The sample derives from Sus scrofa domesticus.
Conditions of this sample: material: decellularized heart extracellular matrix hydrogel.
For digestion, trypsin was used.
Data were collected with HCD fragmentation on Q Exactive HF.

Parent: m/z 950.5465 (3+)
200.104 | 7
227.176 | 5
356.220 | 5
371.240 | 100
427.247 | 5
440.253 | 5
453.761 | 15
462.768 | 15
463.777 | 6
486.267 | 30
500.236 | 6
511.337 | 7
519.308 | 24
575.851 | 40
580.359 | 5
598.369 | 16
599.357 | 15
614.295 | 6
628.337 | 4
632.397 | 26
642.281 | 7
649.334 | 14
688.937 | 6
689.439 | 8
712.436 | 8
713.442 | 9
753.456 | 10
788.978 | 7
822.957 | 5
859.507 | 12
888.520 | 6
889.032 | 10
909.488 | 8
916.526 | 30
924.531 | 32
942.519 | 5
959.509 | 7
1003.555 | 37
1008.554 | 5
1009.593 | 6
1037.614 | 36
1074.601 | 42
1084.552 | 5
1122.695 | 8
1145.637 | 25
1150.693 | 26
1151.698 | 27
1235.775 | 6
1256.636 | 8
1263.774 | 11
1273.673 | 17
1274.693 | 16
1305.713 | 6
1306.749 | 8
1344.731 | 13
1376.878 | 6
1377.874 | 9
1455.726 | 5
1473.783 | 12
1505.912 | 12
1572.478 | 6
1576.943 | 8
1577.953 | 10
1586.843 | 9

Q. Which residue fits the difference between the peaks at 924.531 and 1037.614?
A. The gap equals 113.083 and corresponds to leucine or isoleucine (L/I), which has a residue mass of 113.084.

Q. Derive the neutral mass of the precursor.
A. From (m/z − 1.00728) × 3 we get 2848.618 Da.

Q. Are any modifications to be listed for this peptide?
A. No modification to report.

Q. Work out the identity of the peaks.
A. {"371.24": "y3", "486.27": "y4", "599.36": "y5", "712.44": "y6", "859.51": "y7", "916.53": "y8", "1003.56": "y9", "1074.60": "y10", "1145.64": "y11", "1273.67": "y12", "1344.73": "y13", "1473.78": "y14", "1586.84": "y15", "511.34": "b4", "598.37": "b5", "427.25": "b8 2+", "924.53": "b9", "462.77": "b9 2+", "1037.61": "b10", "519.31": "b10 2+", "1150.69": "b11", "575.85": "b11 2+", "1263.77": "b12", "632.40": "b12 2+", "1376.88": "b13", "688.94": "b13 2+", "1505.91": "b14", "753.46": "b14 2+", "1576.94": "b15", "788.98": "b15 2+", "888.52": "b17 2+", "628.34": "y12-H2O 2+", "580.36": "b5-H2O", "453.76": "b9-H2O 2+", "1122.70": "a11", "200.10": "internal AQ", "227.18": "internal LL", "356.22": "internal LLE", "440.25": "internal PGTAL", "689.44": "b13 2+ isotope", "1151.70": "b11 isotope", "1377.87": "b13 isotope", "1577.95": "b15 isotope"}

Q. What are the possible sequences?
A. RQLLSPGTALILLEAQAASGFLLDPVR
Est. probability: 0.99

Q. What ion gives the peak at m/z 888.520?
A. Peak at m/z 888.520, assigned b17 2+: the first 17 residues (RQLLSPGTALILLEAQA), charge 2+.